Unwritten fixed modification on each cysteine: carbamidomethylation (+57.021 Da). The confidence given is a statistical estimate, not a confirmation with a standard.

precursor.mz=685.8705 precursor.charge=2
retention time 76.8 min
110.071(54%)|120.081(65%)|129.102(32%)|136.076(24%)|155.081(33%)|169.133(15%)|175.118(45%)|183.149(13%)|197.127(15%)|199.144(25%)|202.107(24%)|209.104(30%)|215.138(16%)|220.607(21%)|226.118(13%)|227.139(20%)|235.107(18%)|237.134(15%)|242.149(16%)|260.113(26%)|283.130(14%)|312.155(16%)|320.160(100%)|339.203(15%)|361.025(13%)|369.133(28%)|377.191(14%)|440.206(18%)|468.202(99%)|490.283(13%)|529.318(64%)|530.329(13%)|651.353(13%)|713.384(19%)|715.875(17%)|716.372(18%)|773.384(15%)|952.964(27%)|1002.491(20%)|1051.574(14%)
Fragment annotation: nothing assigned
Call: no reliable match
Measured neutral mass: 1369.726 Da

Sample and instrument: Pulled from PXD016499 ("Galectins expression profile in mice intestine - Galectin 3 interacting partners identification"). The sample was sourced from Mus musculus. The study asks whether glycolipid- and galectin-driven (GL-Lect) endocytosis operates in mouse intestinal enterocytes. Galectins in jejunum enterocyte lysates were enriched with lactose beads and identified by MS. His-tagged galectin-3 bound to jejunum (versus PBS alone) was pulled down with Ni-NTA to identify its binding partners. Conditions of this sample: strain: C57BL/6; material: jejunum enterocytes. Digested with trypsin. Spectra were acquired by HCD fragmentation.